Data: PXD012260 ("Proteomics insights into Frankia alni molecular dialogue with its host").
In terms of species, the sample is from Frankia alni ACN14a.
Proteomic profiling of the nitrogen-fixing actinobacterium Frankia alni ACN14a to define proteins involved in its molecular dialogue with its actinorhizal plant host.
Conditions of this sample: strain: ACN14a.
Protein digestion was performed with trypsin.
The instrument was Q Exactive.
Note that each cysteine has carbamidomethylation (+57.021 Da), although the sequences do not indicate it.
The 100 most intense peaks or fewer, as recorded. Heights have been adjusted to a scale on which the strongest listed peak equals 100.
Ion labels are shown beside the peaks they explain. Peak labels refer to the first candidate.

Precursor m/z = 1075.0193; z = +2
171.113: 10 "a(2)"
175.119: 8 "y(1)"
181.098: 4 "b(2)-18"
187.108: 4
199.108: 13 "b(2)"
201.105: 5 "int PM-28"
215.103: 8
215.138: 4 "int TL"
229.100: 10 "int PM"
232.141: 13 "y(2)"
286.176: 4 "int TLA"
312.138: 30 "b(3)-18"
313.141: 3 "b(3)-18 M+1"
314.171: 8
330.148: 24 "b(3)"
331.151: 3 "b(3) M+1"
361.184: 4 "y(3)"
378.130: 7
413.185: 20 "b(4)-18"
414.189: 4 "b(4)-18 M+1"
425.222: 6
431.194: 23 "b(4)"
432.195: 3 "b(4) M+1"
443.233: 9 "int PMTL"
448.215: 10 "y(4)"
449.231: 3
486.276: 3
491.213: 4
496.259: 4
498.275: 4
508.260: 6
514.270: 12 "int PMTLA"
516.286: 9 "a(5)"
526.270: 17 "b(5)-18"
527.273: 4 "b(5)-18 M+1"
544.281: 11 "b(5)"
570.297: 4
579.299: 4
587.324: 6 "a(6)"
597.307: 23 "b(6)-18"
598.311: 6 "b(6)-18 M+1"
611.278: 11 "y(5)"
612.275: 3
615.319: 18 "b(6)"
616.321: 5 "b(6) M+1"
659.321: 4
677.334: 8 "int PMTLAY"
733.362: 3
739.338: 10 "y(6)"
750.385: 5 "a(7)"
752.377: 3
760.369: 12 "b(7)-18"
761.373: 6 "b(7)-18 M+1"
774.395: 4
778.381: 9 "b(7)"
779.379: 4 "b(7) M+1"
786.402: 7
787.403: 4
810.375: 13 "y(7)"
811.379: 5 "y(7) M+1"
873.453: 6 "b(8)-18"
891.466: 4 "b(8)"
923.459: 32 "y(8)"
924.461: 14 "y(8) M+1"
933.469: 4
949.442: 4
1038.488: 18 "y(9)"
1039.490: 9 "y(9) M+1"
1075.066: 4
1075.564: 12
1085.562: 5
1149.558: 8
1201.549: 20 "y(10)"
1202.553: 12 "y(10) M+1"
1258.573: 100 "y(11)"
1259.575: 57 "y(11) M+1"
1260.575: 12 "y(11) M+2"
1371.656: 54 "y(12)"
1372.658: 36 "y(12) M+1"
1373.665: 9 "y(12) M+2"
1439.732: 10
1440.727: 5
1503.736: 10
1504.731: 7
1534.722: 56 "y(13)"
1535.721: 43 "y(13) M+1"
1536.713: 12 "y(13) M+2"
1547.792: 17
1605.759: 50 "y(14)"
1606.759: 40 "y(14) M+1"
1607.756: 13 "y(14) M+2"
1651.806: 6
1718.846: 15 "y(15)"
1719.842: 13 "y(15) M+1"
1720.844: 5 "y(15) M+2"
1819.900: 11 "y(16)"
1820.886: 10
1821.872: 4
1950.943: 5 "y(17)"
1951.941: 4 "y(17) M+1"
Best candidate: TPMTLAYLGYDLAQYSEGR 0.99
Molecular formula: C96H145N23O31S | Monoisotopic mass: 2148.0198 Da | Matched intensity: 84% | From protein: N5,N10-methylenetetrahydromethanopterin reductase-related protein (FRAAL4774, Q0RGH2) | Residues: 65-83 | Species: Frankia alni